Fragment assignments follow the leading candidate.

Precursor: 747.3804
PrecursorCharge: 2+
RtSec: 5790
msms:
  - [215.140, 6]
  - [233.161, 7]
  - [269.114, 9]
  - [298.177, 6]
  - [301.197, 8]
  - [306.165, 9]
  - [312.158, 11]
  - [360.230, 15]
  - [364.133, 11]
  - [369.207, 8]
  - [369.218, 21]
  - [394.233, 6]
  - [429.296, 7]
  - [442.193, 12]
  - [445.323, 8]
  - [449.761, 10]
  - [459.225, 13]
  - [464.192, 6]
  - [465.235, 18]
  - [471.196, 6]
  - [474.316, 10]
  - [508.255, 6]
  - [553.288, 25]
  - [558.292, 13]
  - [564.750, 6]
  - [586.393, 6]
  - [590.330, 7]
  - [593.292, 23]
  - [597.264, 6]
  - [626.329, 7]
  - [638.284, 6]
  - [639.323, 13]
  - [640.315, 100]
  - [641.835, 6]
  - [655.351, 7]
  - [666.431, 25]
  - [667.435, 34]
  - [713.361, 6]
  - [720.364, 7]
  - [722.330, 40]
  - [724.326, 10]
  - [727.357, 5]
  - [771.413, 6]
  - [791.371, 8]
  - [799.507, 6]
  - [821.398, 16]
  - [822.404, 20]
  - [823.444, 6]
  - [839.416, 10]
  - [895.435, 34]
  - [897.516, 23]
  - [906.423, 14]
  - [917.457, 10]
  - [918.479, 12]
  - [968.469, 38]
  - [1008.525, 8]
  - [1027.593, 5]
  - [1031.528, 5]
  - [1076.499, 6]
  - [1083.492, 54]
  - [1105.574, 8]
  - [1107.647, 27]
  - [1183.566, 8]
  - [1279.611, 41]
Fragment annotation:
b2	215.14
y2	306.17
int(PVD)	312.16
int(PVDF)	459.23
int(PVDFV)	558.29
y4	593.29
y10^2	640.32
b6-H2O	655.35
y5	722.33
y6	821.40
y7	968.47
y8	1083.49
y10	1279.61
Potential peptides:
1. TLPVDFVEC[Propionamide]LMR - very high, 99%
Chemical formula: C66H108N16O19S2 | Intensity explained: 40% | Bond coverage: 7 of 11 | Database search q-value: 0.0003 | Precursor neutral mass: 1492.746 Da

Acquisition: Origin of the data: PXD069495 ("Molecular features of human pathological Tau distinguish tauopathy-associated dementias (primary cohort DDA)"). The sample was taken from Homo sapiens. Conditions of this sample: material: cerebral cortex; clinical group: chronic traumatic encephalopathy; extract: sarkosyl-insoluble fraction. Digestion was done with trypsin. Measured on timsTOF Pro.